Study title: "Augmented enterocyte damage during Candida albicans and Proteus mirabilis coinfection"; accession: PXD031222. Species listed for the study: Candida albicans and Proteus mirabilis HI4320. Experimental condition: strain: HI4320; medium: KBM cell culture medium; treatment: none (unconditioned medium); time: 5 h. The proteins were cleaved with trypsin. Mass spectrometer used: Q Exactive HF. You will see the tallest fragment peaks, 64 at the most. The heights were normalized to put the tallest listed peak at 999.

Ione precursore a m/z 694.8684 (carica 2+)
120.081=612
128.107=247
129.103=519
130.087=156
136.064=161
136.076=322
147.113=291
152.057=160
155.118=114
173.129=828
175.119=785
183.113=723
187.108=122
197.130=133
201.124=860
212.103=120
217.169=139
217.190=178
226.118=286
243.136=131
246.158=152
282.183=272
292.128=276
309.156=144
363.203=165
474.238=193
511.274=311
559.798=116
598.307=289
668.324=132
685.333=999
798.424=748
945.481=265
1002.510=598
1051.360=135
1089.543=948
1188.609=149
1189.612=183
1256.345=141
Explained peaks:
* 175.119 = y1+
* 246.158 = y2+
* 511.274 = y4+
* 598.307 = y5+
* 685.333 = y6+
* 798.424 = y7+
* 945.481 = y8+
* 1002.510 = y9+
* 1089.543 = y10+
* 1188.609 = y11+
* 201.124 = b2+
* 183.113 = b2-H2O+
* 282.183 = b3-H2O+
* 173.129 = a2+
* 187.108 = internal VS
* 292.128 = internal SGF
* 120.081 = Imm-F
* 1189.612 = y11+ isotope
Plausible peptides:
1. VTVSGFISSHQAR | 0.99
Modifications: none
Molecular formula: C60H97N19O19
Mass error: +1.0 ppm
Cleavages seen: 10 of 12
Protein match: Replication restart protein PriB (priB, B4F276)
Residues: 73-85
Protein's organism: Proteus mirabilis
Stretches of unproven order: V1-T2, H10-Q11